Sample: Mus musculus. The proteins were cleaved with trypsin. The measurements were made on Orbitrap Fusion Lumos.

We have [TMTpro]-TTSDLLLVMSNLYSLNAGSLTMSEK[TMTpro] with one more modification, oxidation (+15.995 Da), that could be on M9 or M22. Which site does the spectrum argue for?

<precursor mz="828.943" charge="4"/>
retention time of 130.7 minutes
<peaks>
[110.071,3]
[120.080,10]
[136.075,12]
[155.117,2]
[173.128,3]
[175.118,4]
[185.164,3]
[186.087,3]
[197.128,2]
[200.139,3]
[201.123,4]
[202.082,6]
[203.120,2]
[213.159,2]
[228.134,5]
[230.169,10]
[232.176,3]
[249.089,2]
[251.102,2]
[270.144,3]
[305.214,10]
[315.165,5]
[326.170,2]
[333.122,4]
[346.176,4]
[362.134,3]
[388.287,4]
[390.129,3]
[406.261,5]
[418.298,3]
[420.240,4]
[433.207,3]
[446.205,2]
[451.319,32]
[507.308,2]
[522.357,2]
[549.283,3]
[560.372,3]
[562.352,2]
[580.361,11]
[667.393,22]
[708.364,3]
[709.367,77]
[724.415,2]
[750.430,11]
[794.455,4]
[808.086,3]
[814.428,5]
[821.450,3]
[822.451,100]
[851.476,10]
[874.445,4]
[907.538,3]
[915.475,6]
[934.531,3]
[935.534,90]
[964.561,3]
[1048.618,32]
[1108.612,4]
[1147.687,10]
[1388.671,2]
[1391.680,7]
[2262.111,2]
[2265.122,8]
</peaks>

Answer: M22 ([TMTpro]-TTSDLLLVMSNLYSLNAGSLTM[Oxidation]SEK[TMTpro]). Supporting ion data: y4 at 814.428 and y5 at 915.475. Fit: M22, not M9.

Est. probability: 99%
Fragment assignments: immonium Y 136.075 | internal SL-CO 173.128 | internal LV-CO 185.164 | internal NA 186.087 | internal NL-CO 200.139 | internal SL 201.123 | internal SN 202.082 | internal LV 213.159 | internal NL 228.134 | internal TM[Oxidation] 249.089 | internal YS 251.102 | whole tag 305.214 | internal SNL 315.165 | internal MSN 333.122 | b1 406.261 | internal MSNL 446.205 | y1 451.319 | b2 507.308 | y2-H2O 562.352 | y2 580.361 | y3 667.393 | b4 709.367 | y4-CH4SO 750.430 | a5 794.455 | y4 814.428 | b5 822.451 | y5-CH4SO 851.476 | a6 907.538 | y5 915.475 | b6 935.534 | y6-CH4SO 964.561 | b7 1048.618 | y8-CH4SO 1108.612 | b8 1147.687 | y18 2265.122